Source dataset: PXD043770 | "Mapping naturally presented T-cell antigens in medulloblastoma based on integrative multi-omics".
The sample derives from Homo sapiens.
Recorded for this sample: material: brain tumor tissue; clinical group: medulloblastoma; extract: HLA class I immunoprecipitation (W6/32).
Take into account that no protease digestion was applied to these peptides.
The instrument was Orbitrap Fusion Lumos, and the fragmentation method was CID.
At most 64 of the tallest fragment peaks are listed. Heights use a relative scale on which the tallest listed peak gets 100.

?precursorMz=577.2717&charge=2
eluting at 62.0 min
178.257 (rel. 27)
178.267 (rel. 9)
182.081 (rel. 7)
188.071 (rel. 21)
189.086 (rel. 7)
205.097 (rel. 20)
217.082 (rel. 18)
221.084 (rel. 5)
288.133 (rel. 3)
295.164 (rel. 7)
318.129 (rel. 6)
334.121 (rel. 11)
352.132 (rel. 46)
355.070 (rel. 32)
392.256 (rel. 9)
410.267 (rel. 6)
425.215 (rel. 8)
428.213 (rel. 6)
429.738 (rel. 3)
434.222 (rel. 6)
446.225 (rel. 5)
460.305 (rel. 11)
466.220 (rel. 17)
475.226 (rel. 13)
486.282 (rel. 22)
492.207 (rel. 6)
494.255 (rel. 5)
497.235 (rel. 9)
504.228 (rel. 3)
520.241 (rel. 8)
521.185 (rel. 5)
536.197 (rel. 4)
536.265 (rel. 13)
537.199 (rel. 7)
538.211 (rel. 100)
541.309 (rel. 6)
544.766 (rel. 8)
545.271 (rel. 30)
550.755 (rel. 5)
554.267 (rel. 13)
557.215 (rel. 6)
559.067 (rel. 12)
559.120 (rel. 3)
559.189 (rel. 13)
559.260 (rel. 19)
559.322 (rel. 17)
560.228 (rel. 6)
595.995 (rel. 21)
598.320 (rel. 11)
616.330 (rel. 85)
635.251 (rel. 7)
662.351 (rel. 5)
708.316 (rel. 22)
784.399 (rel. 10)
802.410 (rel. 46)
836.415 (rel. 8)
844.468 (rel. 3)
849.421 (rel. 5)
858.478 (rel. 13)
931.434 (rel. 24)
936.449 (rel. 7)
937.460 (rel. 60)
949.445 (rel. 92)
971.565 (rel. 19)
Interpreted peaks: 205.10: y1; 352.13: y2; 538.21: y3; 708.32: y5; 836.42: y6; 937.46: y7; 217.08: b2; 318.13: b3; 446.23: b4; 616.33: b6; 802.41: b7; 949.45: b8; 475.23: b8^2+; 288.13: y2-CH4SO; 334.12: y2-H2O; 428.21: b4-H2O; 598.32: b6-H2O; 784.40: b7-H2O; 931.43: b8-H2O; 466.22: b8-H2O^2+; 189.09: a2; 545.27: parent-CH4SO^2+; 504.23: internal GIWM[Oxidation]
Proposed peptides:
- SETKGIWM[Oxidation]W (almost certain, 99%)
Calculated mass: 1152.5274 Da
Explained intensity: 61%
Bond coverage: 6 of 8
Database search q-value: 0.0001
Order not fixed by the main ion series: S1-E2, G5-I6